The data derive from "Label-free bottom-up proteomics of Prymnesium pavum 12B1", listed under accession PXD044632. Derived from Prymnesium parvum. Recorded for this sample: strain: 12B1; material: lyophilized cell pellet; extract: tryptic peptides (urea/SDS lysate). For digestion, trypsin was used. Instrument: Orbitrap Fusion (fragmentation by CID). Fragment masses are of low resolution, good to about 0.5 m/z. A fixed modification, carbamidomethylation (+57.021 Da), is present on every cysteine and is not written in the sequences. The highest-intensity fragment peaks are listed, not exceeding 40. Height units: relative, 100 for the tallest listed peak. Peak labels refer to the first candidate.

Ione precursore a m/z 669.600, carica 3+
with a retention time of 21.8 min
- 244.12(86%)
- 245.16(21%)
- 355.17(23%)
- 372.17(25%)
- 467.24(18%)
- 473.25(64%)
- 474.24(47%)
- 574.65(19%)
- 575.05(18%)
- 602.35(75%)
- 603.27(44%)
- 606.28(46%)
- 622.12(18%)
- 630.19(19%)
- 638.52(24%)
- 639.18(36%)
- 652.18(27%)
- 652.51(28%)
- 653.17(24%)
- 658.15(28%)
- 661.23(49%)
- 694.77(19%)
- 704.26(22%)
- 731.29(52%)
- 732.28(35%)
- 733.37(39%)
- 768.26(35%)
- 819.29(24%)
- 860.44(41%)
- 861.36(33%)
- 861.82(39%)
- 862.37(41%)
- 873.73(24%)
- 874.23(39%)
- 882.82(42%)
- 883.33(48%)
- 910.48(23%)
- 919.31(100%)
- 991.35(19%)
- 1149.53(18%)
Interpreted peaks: {"244.12": "y2", "355.17": "y3-NH3", "372.17": "y3", "473.25": "y4", "574.65": "b10++ or y14+++", "602.35": "y5", "630.19": "b11-NH3++ or b11-H2O++", "639.18": "b11++", "731.29": "y6", "768.26": "b13++", "860.44": "y7", "882.82": "b15++"}
Potential peptides:
  GNDDDEKDEEEEETQPK - good, 90%
PTMs: none
Calculated monoisotopic mass: 2005.7872 Da
Explained intensity: 36%
Cleavages seen: 6 of 16
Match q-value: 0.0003
Order taken from the database: G1-E10, P16-K17